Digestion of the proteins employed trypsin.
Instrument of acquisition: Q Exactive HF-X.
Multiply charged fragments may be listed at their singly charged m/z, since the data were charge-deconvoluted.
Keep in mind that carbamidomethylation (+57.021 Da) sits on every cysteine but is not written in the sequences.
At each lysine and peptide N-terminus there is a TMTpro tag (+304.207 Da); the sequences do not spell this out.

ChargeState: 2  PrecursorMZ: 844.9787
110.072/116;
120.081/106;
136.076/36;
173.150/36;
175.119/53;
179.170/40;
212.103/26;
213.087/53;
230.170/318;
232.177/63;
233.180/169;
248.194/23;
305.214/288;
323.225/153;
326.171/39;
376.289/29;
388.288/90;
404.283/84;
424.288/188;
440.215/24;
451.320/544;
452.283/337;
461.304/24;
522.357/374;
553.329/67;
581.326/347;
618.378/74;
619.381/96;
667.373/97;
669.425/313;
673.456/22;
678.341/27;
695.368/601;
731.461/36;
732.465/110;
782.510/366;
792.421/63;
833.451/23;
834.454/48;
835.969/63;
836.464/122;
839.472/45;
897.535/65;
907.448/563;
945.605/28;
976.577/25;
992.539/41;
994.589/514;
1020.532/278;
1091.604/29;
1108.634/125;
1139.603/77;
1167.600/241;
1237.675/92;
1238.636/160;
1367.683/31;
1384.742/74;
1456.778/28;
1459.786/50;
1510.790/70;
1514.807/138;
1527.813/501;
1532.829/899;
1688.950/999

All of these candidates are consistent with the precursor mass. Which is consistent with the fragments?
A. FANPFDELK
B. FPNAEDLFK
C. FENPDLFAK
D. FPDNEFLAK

Answer: C
Looking at matched b and y ions, we get 4 for A, 4 for B, 16 for C and 8 for D.

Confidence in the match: very strong
Peak annotations: 1688.95 [p]; 695.37 [b3]; 907.45 [b5]; 451.32 [y1]; 994.59 [y6]; 522.36 [y2]; 782.51 [y4]; 581.33 [b2]; 452.28 [b1]; 669.43 [y3]; 305.21 [intact tag]; 1020.53 [b6]; 1167.60 [b7]; 424.29 [a1]; 1238.64 [b8]; 1108.63 [y7]; 836.46 [p-NH3²⁺]; 120.08 [imm. F]; 667.37 [a3]; 1237.68 [y8]; 1139.60 [a7]; 553.33 [a2]; 897.54 [y5]; 835.97 [p-H2O²⁺]; 792.42 [b4]; 213.09 [internal PD]; 992.54 [a6]; 326.17 [internal PDL]; 1091.60 [y7-NH3]; 678.34 [b3-NH3]; 212.10 [internal NP]; 976.58 [y6-H2O]; 440.22 [internal NPDL]